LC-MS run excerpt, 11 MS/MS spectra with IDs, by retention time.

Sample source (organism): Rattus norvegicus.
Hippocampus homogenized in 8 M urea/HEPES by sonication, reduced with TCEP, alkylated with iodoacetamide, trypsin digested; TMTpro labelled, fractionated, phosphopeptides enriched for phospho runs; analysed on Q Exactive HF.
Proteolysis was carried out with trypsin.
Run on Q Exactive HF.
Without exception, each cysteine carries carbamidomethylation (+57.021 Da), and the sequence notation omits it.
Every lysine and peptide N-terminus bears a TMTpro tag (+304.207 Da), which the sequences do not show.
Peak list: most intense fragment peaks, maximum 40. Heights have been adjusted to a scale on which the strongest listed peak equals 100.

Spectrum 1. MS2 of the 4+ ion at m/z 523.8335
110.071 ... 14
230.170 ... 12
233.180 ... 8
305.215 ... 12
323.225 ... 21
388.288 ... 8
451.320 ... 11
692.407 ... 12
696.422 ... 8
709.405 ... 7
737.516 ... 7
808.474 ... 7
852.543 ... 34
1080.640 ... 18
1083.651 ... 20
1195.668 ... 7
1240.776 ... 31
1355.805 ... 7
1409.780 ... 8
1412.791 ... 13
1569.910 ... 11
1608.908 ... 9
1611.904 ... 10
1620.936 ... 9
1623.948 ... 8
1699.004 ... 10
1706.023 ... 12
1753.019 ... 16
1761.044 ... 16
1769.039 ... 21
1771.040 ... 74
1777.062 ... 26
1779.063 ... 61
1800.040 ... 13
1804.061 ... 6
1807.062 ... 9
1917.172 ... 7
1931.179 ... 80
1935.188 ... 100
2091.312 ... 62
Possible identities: {"KDKVEEK": 0.90}
Backbone bonds with an ion: 5 of 6
From protein: Parathymosin (Ptms, P04550)
Peaks accounted for:
| m/z | ion |
|---|---|
| 451.320 | y(1)+ +K |
| 709.405 | y(3)+ +EE |
| 808.474 | y(4)+ +V |
| 1240.776 | y(5)+ +K |
| 1355.805 | y(6)+ +D |
| 737.516 | b(1)+ +K |
| 852.543 | b(2)+ +D |
| 305.215 | whole tag |

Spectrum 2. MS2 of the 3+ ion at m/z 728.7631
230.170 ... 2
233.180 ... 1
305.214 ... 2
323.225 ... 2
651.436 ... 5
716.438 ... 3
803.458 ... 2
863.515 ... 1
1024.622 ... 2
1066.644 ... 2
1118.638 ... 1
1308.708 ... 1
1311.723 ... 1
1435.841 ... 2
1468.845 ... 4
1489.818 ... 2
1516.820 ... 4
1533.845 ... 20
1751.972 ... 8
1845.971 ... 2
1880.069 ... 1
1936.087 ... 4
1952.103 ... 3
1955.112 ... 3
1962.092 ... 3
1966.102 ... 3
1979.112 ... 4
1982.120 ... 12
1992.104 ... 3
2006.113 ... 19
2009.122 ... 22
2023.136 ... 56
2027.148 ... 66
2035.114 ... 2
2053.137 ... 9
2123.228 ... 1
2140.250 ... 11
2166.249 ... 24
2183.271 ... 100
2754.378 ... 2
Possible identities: {"GPTRPPRPGTPDLSK": 0.90}
Backbone bonds with an ion: 4 of 14
From protein: WD repeat-containing protein 7 (Wdr7, Q9ERH3)
Peaks accounted for:
| m/z | ion |
|---|---|
| 651.436 | y(3)+ +LSK |
| 863.515 | y(5)+ +PD |
| 1118.638 | y(8)+ +PGT |
| 1468.845 | y(11)+ +PPR |
| 716.438 | b(4)+ |
| 1066.644 | b(7)+ +PPR |
| 1533.845 | b(12)+ |
| 1516.820 | b(12)-NH3+ |
| 305.214 | whole tag |

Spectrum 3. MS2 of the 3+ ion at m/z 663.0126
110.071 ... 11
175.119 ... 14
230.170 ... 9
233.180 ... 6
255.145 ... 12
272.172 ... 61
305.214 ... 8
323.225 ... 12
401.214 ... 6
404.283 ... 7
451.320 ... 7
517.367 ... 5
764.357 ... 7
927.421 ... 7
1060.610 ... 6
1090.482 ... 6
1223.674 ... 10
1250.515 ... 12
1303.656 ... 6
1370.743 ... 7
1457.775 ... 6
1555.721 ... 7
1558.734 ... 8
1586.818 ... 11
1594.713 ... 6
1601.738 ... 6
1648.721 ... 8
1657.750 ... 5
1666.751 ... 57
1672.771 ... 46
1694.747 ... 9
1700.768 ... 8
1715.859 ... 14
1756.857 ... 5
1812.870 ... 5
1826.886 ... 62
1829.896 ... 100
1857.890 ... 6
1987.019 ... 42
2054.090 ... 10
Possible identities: {"KCYYFSEEPR": 0.99}
Backbone bonds with an ion: 9 of 9
From protein: C-type lectin domain family 2 member L (Clec2l, Q0ZCA7)
Peaks accounted for:
| m/z | ion |
|---|---|
| 175.119 | y(1)+ +R |
| 272.172 | y(2)+ +P |
| 401.214 | y(3)+ +E |
| 764.357 | y(6)+ +FSE |
| 927.421 | y(7)+ +Y |
| 1090.482 | y(8)+ +Y |
| 1250.515 | y(9)+ +C |
| 1060.610 | b(3)+ +KCY |
| 1223.674 | b(4)+ +Y |
| 1370.743 | b(5)+ +F |
| 1457.775 | b(6)+ +S |
| 1586.818 | b(7)+ +E |
| 1715.859 | b(8)+ +E |
| 255.145 | y(2)-NH3+ |
| 1987.019 | p+ |
| 305.214 | whole tag |

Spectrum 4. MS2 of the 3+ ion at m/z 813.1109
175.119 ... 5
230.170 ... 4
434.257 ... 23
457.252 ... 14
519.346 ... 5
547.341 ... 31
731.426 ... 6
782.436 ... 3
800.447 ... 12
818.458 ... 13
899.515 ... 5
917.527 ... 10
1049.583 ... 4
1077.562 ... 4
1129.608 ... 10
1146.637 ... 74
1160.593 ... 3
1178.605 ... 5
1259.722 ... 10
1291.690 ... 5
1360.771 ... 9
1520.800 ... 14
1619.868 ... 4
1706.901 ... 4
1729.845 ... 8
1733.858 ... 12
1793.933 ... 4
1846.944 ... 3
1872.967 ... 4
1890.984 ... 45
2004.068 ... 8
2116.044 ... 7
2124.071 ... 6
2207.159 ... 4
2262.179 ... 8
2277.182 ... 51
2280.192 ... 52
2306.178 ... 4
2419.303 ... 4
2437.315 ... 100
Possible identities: {"EIPSSVCTLPCKPGQR": 0.99}
Backbone bonds with an ion: 12 of 15
Peaks accounted for:
| m/z | ion |
|---|---|
| 175.119 | y(1)+ +R |
| 457.252 | y(4)+ +PGQ |
| 1049.583 | y(6)+ +CK |
| 1146.637 | y(7)+ +P |
| 1259.722 | y(8)+ +L |
| 1360.771 | y(9)+ +T |
| 1520.800 | y(10)+ +C |
| 1619.868 | y(11)+ +V |
| 1706.901 | y(12)+ +S |
| 1793.933 | y(13)+ +S |
| 1890.984 | y(14)+ +P |
| 2004.068 | y(15)+ +I |
| 434.257 | b(1)+ +E |
| 547.341 | b(2)+ +I |
| 731.426 | b(4)+ +PS |
| 818.458 | b(5)+ +S |
| 917.527 | b(6)+ +V |
| 1077.562 | b(7)+ +C |
| 1178.605 | b(8)+ +T |
| 1291.690 | b(9)+ +L |
| 1129.608 | y(7)-NH3+ |
| 1872.967 | y(14)-H2O+ |
| 800.447 | b(5)-H2O+ |
| 899.515 | b(6)-H2O+ |
| 1160.593 | b(8)-H2O+ |
| 519.346 | a(2)+ |
| 2437.315 | p+ |

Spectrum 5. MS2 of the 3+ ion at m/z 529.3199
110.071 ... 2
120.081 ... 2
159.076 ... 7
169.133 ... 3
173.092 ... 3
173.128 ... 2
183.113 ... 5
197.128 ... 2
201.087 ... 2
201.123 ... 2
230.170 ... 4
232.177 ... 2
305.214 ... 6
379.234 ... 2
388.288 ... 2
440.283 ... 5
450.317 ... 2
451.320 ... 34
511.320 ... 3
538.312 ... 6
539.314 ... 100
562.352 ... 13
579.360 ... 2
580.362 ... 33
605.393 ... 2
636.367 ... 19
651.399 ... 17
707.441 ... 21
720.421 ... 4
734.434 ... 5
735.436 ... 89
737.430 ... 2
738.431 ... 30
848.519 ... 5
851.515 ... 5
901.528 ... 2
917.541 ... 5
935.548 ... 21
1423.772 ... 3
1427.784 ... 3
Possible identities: {"MISVLGTEK": 0.98}
Backbone bonds with an ion: 5 of 8
From protein: Calsequestrin (Casq2, F1M944)
Peaks accounted for:
| m/z | ion |
|---|---|
| 451.320 | y(1)+ +K |
| 580.362 | y(2)+ +E |
| 738.431 | y(4)+ +GT |
| 851.515 | y(5)+ +L |
| 636.367 | b(3)+ +MIS |
| 735.436 | b(4)+ +V |
| 848.519 | b(5)+ +L |
| 562.352 | y(2)-H2O+ |
| 720.421 | y(4)-H2O+ |
| 707.441 | a(4)+ |
| 159.076 | int GT |
| 173.128 | int IS-CO |
| 183.113 | int IS-H2O |
| 201.123 | int IS |
| 305.214 | whole tag |

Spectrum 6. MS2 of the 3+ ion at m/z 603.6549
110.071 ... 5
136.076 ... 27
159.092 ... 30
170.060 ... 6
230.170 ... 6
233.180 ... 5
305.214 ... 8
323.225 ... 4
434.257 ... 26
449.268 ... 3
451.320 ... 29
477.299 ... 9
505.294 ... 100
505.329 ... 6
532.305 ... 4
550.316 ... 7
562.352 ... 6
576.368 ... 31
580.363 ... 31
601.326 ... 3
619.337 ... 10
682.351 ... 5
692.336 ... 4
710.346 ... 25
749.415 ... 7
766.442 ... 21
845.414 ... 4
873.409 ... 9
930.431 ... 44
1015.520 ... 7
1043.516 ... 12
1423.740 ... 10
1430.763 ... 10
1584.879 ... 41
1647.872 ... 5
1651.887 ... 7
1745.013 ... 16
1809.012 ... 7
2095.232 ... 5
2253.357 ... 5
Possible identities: {"GSTCYGLWEK": 0.99}
Backbone bonds with an ion: 8 of 9
Peaks accounted for:
| m/z | ion |
|---|---|
| 451.320 | y(1)+ +K |
| 580.363 | y(2)+ +E |
| 766.442 | y(3)+ +W |
| 449.268 | b(2)+ +GS |
| 550.316 | b(3)+ +T |
| 710.346 | b(4)+ +C |
| 873.409 | b(5)+ +Y |
| 930.431 | b(6)+ +G |
| 1043.516 | b(7)+ +L |
| 562.352 | y(2)-H2O+ |
| 749.415 | y(3)-NH3+ |
| 532.305 | b(3)-H2O+ |
| 692.336 | b(4)-H2O+ |
| 682.351 | a(4)+ |
| 845.414 | a(5)+ |
| 1015.520 | a(7)+ |
| 136.076 | imm(Y) |
| 159.092 | imm(W) |
| 305.214 | whole tag |

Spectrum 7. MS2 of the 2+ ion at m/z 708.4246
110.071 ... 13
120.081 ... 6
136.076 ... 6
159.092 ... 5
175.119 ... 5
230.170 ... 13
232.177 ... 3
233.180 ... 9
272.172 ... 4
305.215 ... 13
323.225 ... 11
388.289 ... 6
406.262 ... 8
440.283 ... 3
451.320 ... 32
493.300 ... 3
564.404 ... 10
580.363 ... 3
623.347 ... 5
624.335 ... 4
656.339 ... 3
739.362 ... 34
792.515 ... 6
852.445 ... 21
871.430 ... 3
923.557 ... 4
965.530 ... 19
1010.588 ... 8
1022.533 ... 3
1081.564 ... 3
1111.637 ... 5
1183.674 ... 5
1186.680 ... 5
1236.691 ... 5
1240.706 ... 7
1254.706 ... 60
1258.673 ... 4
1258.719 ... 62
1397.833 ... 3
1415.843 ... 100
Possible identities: {"TSMDLLK": 0.90, "TSMDILK": 0.05}
The sequence fits with Ile and with Leu.
Backbone bonds with an ion: 6 of 6
Peaks accounted for (top candidate):
| m/z | ion |
|---|---|
| 451.320 | y(1)+ +K |
| 564.404 | y(2)+ +L |
| 792.515 | y(4)+ +DL |
| 923.557 | y(5)+ +M |
| 1010.588 | y(6)+ +S |
| 406.262 | b(1)+ +T |
| 624.335 | b(3)+ +SM |
| 739.362 | b(4)+ +D |
| 852.445 | b(5)+ +L |
| 965.530 | b(6)+ +L |
| 1415.843 | p+ |
| 305.215 | whole tag |

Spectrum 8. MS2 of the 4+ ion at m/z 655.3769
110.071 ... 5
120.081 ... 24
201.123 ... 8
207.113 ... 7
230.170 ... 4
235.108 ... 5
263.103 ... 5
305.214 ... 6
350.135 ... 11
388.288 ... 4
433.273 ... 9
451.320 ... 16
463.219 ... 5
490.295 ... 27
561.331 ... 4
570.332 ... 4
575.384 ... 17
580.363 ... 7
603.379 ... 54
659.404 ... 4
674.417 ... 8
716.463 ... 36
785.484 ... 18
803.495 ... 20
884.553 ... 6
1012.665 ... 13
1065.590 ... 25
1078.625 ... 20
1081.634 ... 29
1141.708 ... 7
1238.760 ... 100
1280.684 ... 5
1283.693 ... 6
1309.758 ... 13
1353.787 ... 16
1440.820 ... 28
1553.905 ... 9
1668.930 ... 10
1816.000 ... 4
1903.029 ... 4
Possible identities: {"QGILSFDLSDPEKEK": 0.99}
Backbone bonds with an ion: 14 of 14
From protein: Trafficking protein particle complex subunit 11 (Trappc11, D3ZHI8)
Peaks accounted for:
| m/z | ion |
|---|---|
| 451.320 | y(1)+ +K |
| 580.363 | y(2)+ +E |
| 1012.665 | y(3)+ +K |
| 1141.708 | y(4)+ +E |
| 1238.760 | y(5)+ +P |
| 1353.787 | y(6)+ +D |
| 1440.820 | y(7)+ +S |
| 1553.905 | y(8)+ +L |
| 1668.930 | y(9)+ +D |
| 1816.000 | y(10)+ +F |
| 1903.029 | y(11)+ +S |
| 433.273 | b(1)+ +Q |
| 490.295 | b(2)+ +G |
| 603.379 | b(3)+ +I |
| 716.463 | b(4)+ +L |
| 803.495 | b(5)+ +S |
| 1065.590 | b(7)+ +FD |
| 785.484 | b(5)-H2O+ |
| 575.384 | a(3)+ |
| 201.123 | int LS |
| 207.113 | int SF-CO |
| 235.108 | int SF |
| 263.103 | int FD |
| 350.135 | int SFD |
| 463.219 | int LSFD |
| 659.404 | int PEK |
| 120.081 | imm(F) |
| 305.214 | whole tag |

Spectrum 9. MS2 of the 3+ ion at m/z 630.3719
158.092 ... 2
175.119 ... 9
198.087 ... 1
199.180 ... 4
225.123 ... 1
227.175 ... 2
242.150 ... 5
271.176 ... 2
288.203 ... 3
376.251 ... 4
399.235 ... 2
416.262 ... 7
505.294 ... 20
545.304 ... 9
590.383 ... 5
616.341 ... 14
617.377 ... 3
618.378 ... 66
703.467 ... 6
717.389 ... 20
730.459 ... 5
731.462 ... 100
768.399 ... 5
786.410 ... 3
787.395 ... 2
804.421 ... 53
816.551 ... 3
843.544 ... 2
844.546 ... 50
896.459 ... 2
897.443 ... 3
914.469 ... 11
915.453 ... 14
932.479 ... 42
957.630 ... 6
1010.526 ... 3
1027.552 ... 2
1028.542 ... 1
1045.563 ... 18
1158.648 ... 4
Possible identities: {"AELLLLQSTAEQLR": 0.99}
Backbone bonds with an ion: 13 of 13
From protein: Neuronal pentraxin receptor (Nptxr, O35764)
Peaks accounted for:
| m/z | ion |
|---|---|
| 175.119 | y(1)+ +R |
| 288.203 | y(2)+ +L |
| 416.262 | y(3)+ +Q |
| 545.304 | y(4)+ +E |
| 616.341 | y(5)+ +A |
| 717.389 | y(6)+ +T |
| 804.421 | y(7)+ +S |
| 932.479 | y(8)+ +Q |
| 1045.563 | y(9)+ +L |
| 1158.648 | y(10)+ +L |
| 376.251 | b(1)+ +A |
| 505.294 | b(2)+ +E |
| 618.378 | b(3)+ +L |
| 731.462 | b(4)+ +L |
| 844.546 | b(5)+ +L |
| 957.630 | b(6)+ +L |
| 158.092 | y(1)-NH3+ |
| 271.176 | y(2)-NH3+ |
| 399.235 | y(3)-NH3+ |
| 786.410 | y(7)-H2O+ |
| 787.395 | y(7)-NH3+ |
| 914.469 | y(8)-H2O+ |
| 915.453 | y(8)-NH3+ |
| 1027.552 | y(9)-H2O+ |
| 1028.542 | y(9)-NH3+ |
| 590.383 | a(3)+ |
| 703.467 | a(4)+ |
| 816.551 | a(5)+ |
| 199.180 | int LL-CO |
| 227.175 | int LL |
| 242.150 | int LQ |

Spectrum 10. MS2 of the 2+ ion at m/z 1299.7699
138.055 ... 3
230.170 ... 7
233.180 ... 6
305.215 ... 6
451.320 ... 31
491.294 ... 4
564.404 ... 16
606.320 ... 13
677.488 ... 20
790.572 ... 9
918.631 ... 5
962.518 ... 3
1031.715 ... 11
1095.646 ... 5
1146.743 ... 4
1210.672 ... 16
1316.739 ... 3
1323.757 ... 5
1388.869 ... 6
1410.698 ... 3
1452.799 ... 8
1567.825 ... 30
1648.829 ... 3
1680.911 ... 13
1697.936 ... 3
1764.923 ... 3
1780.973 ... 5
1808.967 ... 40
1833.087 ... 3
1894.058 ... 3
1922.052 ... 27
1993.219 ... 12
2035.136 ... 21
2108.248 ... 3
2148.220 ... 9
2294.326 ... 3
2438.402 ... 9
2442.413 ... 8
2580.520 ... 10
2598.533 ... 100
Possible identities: {"WDGKDLEDLQILIK": 0.99}
Backbone bonds with an ion: 12 of 13
From protein: Aconitate hydratase, mitochondrial (Aco2, Q9ER34)
Peaks accounted for:
| m/z | ion |
|---|---|
| 451.320 | y(1)+ +K |
| 564.404 | y(2)+ +I |
| 677.488 | y(3)+ +L |
| 790.572 | y(4)+ +I |
| 918.631 | y(5)+ +Q |
| 1031.715 | y(6)+ +L |
| 1146.743 | y(7)+ +D |
| 1388.869 | y(9)+ +LE |
| 1993.219 | y(12)+ +GKD |
| 2108.248 | y(13)+ +D |
| 491.294 | b(1)+ +W |
| 606.320 | b(2)+ +D |
| 1095.646 | b(4)+ +GK |
| 1210.672 | b(5)+ +D |
| 1323.757 | b(6)+ +L |
| 1452.799 | b(7)+ +E |
| 1567.825 | b(8)+ +D |
| 1680.911 | b(9)+ +L |
| 1808.967 | b(10)+ +Q |
| 1922.052 | b(11)+ +I |
| 2035.136 | b(12)+ +L |
| 2148.220 | b(13)+ +I |
| 1780.973 | a(10)+ |
| 1894.058 | a(11)+ |
| 2598.533 | p+ |
| 305.215 | whole tag |

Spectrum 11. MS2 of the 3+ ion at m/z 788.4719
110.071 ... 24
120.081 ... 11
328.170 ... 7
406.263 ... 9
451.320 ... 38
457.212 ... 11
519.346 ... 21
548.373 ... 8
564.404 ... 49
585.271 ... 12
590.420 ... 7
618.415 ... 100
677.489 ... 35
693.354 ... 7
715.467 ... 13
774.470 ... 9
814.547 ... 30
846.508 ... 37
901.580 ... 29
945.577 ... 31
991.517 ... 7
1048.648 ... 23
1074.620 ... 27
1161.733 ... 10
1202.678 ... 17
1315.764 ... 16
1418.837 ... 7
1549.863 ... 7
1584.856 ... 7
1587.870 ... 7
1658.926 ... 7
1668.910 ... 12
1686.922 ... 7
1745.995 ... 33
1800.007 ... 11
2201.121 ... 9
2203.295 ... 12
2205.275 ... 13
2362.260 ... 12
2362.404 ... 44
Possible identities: {"TLVPMVEQLFSHLLK": 0.99}
Backbone bonds with an ion: 14 of 14
From protein: Huntingtin (Htt, P51111)
Peaks accounted for:
| m/z | ion |
|---|---|
| 451.320 | y(1)+ +K |
| 564.404 | y(2)+ +L |
| 677.489 | y(3)+ +L |
| 814.547 | y(4)+ +H |
| 901.580 | y(5)+ +S |
| 1048.648 | y(6)+ +F |
| 1161.733 | y(7)+ +L |
| 1418.837 | y(9)+ +EQ |
| 1745.995 | y(12)+ +PMV |
| 406.263 | b(1)+ +T |
| 519.346 | b(2)+ +L |
| 618.415 | b(3)+ +V |
| 715.467 | b(4)+ +P |
| 846.508 | b(5)+ +M |
| 945.577 | b(6)+ +V |
| 1074.620 | b(7)+ +E |
| 1202.678 | b(8)+ +Q |
| 1315.764 | b(9)+ +L |
| 1549.863 | b(11)+ +FS |
| 1686.922 | b(12)+ +H |
| 1800.007 | b(13)+ +L |
| 1668.910 | b(12)-H2O+ |
| 590.420 | a(3)+ |
| 1658.926 | a(12)+ |
| 328.170 | int VPM |
| 457.212 | int PMVE |
| 585.271 | int PMVEQ |
| 110.071 | imm(H) |
| 120.081 | imm(F) |